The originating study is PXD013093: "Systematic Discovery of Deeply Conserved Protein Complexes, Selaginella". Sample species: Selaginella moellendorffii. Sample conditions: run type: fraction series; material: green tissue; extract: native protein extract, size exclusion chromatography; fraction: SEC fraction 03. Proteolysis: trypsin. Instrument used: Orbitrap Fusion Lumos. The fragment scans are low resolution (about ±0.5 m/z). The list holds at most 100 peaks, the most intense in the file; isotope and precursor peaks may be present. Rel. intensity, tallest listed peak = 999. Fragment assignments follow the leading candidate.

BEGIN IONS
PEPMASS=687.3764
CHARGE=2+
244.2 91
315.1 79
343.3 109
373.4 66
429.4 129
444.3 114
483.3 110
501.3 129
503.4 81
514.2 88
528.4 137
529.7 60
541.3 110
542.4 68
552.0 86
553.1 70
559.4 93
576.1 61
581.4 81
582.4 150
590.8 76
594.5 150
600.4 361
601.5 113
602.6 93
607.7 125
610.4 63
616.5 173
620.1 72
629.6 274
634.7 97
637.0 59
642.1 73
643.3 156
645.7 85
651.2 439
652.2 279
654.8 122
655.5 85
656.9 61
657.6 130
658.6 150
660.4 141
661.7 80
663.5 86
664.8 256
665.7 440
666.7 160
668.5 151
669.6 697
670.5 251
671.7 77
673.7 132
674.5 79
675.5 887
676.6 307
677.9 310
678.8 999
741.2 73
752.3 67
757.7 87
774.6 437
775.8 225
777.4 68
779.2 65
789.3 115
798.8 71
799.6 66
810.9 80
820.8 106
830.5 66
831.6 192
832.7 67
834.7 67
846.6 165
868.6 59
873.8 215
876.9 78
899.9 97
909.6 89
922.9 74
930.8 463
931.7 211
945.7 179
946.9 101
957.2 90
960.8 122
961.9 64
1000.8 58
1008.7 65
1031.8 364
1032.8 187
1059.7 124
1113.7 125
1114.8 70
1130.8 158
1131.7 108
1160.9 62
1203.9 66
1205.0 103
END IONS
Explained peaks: 429.4 -> y4, 528.4 -> y5 +V, 675.5 -> y6 +F, 774.6 -> y7 +V, 873.8 -> y8 +V, 930.8 -> y9 +G, 1031.8 -> y10 +T, 1160.9 -> y11 +E, 616.5 -> y12²⁺ +A, 343.3 -> b4, 444.3 -> b5 +T, 501.3 -> b6 +G, 600.4 -> b7 +V, 846.6 -> b9 +VF, 945.7 -> b10 +V, 1059.7 -> b11 +N, 1130.8 -> b12 +A, 657.6 -> y6-H2O, 658.6 -> y6-NH3, 757.7 -> y7-NH3, 483.3 -> b6-H2O, 582.4 -> b7-H2O, 1113.7 -> b12-NH3, 678.8 -> p-H2O²⁺, 601.5 -> b7+i, 676.6 -> y6+i, 775.8 -> y7+i, 931.7 -> y9+i, 1032.8 -> y10+i, 1114.8 -> b12-NH3+i, 1131.7 -> b12+i
Best match: AAAETGVVFVNAPK (99%)
Modified residues: none; Molecular formula: C62H100N16O19; Calculated mass: 1372.7351 Da; Mass error: +2.3 ppm; Intensity explained: 46%; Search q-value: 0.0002; Observed mass: 1372.738 Da; Residues whose order the peaks leave open: P13-K14